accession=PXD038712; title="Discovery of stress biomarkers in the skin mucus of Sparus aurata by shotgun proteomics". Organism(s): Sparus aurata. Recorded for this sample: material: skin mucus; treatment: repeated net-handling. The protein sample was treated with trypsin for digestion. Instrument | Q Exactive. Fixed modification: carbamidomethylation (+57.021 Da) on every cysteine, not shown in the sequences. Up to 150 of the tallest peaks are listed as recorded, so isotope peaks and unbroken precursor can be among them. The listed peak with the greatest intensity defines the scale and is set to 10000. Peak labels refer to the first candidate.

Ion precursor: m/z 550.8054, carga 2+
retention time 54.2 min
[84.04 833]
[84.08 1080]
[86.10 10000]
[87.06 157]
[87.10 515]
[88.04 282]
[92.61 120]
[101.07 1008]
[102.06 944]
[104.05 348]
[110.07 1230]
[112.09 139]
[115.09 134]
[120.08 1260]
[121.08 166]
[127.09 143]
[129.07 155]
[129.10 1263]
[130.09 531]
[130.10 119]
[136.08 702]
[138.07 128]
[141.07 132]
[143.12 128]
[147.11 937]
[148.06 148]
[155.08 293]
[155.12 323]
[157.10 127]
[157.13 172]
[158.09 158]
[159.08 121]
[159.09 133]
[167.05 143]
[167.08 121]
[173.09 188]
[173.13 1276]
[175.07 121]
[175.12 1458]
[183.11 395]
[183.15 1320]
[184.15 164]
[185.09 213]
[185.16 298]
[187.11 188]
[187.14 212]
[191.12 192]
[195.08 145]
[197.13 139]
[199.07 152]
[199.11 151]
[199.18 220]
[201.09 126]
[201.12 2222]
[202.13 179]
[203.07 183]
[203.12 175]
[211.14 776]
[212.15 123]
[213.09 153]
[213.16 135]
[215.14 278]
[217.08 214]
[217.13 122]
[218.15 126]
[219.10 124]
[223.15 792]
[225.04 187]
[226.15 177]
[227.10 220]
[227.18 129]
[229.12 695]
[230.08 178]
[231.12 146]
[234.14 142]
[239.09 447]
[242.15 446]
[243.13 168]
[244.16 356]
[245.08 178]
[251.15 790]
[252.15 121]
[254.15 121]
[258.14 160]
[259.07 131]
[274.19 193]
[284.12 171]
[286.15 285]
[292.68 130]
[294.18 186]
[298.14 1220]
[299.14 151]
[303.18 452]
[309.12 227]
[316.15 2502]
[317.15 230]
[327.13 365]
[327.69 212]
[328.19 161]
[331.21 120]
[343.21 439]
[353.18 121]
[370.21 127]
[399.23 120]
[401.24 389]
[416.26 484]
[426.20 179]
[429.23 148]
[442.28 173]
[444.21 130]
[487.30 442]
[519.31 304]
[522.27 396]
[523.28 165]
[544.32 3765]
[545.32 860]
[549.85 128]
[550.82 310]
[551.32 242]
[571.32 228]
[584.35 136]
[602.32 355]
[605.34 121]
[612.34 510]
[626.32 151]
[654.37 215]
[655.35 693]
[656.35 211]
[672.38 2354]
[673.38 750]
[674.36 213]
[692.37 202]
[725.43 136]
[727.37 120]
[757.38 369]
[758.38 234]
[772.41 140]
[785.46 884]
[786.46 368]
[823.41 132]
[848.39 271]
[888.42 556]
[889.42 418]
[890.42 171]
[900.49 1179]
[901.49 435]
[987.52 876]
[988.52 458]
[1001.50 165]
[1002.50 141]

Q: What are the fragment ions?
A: 84.04 [imm. Q-NH3], 86.10 [imm. L/I], 87.10 [imm. L/I M+1], 88.04 [imm. D], 101.07 [imm. Q], 112.09 [imm. R-NH3], 129.07 [int(GA)], 158.09 [y1-NH3+], 173.13 [a2+], 175.07 [int(SD-CO)], 175.12 [y1+], 183.11 [b2-H2O+], 201.12 [b2+], 202.13 [b2+ M+1], 203.07 [int(SD)], 229.12 [int(DL)], 242.15 [int(LQ)], 286.15 [y2-NH3+], 298.14 [b3-H2O+], 299.14 [b3-H2O+ M+1], 303.18 [y2+], 316.15 [b3+], 317.15 [b3+ M+1], 370.21 [int(LQGA)], 399.23 [y3-NH3+], 401.24 [a4+], 416.26 [y3+], 429.23 [b4+], 444.21 [int(SDLQ)], 487.30 [y4+], 544.32 [y5+], 545.32 [y5+ M+1], 655.35 [y6-NH3+], 656.35 [y6-NH3+ M+1], 672.38 [y6+], 673.38 [y6+ M+1], 785.46 [y7+], 786.46 [y7+ M+1], 900.49 [y8+], 901.49 [y8+ M+1], 987.52 [y9+], 988.52 [y9+ M+1]

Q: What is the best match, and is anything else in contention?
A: {"LSDLQGALQR": "99%"}

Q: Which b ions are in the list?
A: b2, b3 and b4.

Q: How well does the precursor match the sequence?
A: Theoretical m/z = 550.8066, thus error = -2.1 ppm.

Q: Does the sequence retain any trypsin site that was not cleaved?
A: Missed cleavages: none.

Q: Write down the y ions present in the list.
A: y1, y2, y3, y4, y5, y6, y7, y8 and y9.